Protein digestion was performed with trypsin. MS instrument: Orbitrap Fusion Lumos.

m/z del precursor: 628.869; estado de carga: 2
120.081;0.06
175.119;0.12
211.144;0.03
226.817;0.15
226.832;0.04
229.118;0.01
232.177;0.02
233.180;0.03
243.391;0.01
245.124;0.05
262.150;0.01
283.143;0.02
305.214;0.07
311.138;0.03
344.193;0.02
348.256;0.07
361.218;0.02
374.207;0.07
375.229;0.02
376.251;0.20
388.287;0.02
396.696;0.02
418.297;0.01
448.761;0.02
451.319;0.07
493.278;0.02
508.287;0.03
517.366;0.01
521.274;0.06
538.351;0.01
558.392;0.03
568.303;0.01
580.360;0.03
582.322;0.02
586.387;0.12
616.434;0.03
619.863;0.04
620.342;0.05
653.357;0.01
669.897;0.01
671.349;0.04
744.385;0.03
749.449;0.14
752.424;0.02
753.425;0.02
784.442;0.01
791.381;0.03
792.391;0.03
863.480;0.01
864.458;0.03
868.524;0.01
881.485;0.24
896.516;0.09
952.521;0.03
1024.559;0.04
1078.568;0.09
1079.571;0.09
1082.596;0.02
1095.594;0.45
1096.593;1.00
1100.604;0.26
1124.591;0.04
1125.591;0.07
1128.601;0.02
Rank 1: [+304.2071]-APIYFVSR (almost certain, 99%)
PTMs: a TMTpro tag on the N-terminus; Calculated monoisotopic mass: 1255.7249 Da; Intensity explained: 35%; Order taken from the database: P2-I3
Matched peaks:
- imm F, 120.08
- y1, 175.12
- y2-NH3, 245.12
- y2, 262.15
- cleaved tag, 305.21
- y3-NH3, 344.19
- a1, 348.26
- y3, 361.22
- PIY internal, 374.21
- b1, 376.25
- y4, 508.29
- PIYF internal, 521.27
- a3, 558.39
- b3, 586.39
- p-H2O++, 619.86
- PIYFV internal, 620.34
- y5, 671.35
- b4, 749.45
- y7-H2O, 863.48
- y7-NH3, 864.46
- a5, 868.52
- y7, 881.49
- b5, 896.52